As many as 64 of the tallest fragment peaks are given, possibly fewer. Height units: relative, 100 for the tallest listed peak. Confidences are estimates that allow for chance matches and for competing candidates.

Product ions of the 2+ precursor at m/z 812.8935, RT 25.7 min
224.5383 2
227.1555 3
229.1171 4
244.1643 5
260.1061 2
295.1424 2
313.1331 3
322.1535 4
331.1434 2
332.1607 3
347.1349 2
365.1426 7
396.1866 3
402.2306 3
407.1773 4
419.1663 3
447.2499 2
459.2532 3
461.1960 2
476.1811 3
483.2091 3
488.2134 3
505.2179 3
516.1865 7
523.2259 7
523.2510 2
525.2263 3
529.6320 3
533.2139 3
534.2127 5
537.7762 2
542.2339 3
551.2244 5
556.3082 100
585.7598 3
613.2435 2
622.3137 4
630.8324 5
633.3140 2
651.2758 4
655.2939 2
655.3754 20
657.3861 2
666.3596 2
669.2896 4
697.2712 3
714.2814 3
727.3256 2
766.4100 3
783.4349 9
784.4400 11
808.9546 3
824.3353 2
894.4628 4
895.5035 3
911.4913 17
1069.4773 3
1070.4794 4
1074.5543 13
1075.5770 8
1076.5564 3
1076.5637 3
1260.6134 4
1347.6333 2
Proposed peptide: GYGSWYQQVPGSAPK
How sure: very strong
Alternative assignments: -
Modifications: none
Precursor error: +2.6 ppm
Intensity explained: 63%
Order taken from the database: G1-S4, S12-A13, P14-K15
Annotation: 244.1643 = y2, 260.1061 = b3-H2O, 347.1349 = b4-H2O, 365.1426 = b4, 402.2306 = y4, 447.2499 = y9-H2O^2, 459.2532 = y5, 523.2259 = a5, 533.2139 = b5-H2O, 537.7762 = y10^2, 551.2244 = b5, 556.3082 = y6, 622.3137 = y11-NH3^2, 630.8324 = y11^2, 655.3754 = y7, 714.2814 = b6, 766.4100 = y8-NH3, 783.4349 = y8, 824.3353 = b7-H2O, 894.4628 = y9-NH3, 911.4913 = y9, 1069.4773 = b9, 1074.5543 = y10, 1260.6134 = y11

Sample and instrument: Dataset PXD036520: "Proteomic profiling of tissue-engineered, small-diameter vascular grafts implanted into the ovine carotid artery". The material is from Ovis aries. Proteolysis was carried out with trypsin. Mass spectrometer: timsTOF Pro.